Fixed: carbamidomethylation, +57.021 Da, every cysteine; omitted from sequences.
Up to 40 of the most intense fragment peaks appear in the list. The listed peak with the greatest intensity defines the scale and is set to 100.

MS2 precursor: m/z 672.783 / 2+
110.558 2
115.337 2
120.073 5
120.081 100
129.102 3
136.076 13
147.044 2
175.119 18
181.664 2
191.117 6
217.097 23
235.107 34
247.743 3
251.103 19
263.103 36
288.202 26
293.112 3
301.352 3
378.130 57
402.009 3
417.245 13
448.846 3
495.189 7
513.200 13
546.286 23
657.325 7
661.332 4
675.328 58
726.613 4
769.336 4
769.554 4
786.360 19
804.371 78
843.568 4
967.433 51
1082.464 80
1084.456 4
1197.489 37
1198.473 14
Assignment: FDDYEEEELR (confidence 0.50); alternatively FDDYEEEEIR (confidence 0.50)
Peak identities for the first candidate:
120.081: immonium F
1082.464: y8
804.371: y6
675.328: y5
378.130: b3
967.433: y7
1197.489: y9
263.103: b2
235.107: a2
288.202: y2
546.286: y4
786.360: y6-H2O
175.119: y1
417.245: y3
136.076: immonium Y
657.325: y5-H2O
293.112: internal-YE

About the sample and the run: The sample originates from Homo sapiens. Which fragmentation method? HCD.